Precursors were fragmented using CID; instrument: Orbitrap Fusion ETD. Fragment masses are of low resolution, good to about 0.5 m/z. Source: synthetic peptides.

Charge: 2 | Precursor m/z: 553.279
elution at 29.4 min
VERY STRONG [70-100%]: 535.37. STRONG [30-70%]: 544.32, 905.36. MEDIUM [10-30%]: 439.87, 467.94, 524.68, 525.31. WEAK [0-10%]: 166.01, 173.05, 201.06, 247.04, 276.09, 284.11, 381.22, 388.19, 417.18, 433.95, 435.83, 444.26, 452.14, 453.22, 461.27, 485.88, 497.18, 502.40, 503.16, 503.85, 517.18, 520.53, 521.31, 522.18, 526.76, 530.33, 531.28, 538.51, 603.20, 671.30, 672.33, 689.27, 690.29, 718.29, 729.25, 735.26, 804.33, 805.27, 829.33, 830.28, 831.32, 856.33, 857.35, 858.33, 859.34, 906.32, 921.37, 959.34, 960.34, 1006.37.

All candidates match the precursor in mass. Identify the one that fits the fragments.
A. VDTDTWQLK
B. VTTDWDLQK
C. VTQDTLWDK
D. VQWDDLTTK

Choice B (VTTDWDLQK). Number of matched b and y ions: 5 for A, 14 for B, 7 for C and 5 for D.

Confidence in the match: secure, 99%
Labelled peaks: 388.19 is y3 +LQK, 503.16 is y4 +D, 689.27 is y5 +W, 804.33 is y6 +D, 905.36 is y7 +T, 453.22 is y7++, 1006.37 is y8 +T, 503.85 is y8++, 201.06 is b2 +VT, 417.18 is b4 +TD, 603.20 is b5 +W, 959.34 is b8 +DLQ, 444.26 is y7-H2O++, 544.32 is p-H2O++, 690.29 is y5 isotope, 805.27 is y6 isotope, 906.32 is y7 isotope, 960.34 is b8 isotope